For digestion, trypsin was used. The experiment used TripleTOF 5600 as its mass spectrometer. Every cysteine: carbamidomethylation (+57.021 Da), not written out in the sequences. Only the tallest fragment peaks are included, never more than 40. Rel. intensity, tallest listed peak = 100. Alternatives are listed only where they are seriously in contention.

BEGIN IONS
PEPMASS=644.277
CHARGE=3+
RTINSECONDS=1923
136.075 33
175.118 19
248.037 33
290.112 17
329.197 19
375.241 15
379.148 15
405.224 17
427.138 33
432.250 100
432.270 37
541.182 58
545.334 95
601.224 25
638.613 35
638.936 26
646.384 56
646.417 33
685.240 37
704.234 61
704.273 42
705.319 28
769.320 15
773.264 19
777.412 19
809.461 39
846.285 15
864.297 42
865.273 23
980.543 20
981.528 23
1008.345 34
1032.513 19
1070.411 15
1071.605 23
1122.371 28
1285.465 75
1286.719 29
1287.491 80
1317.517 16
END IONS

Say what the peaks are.
175.118: y1, 375.241: y3, 432.250: y4, 545.334: y5, 646.384: y6, 809.461: y7, 405.224: y7++, 427.138: b3, 541.182: b4, 704.234: b5, 1008.345: b8, 1122.371: b9, 685.240: b11-NH3++, 638.613: precursor-NH3+++, 136.075: imm. Y

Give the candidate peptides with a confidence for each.
[Acetyl]-SCHNYCSGNYTLGSLR
Probability correct: 0.99

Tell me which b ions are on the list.
b3, b4, b5, b8 and b9.

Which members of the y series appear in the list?
y1, y3, y4, y5, y6 and y7.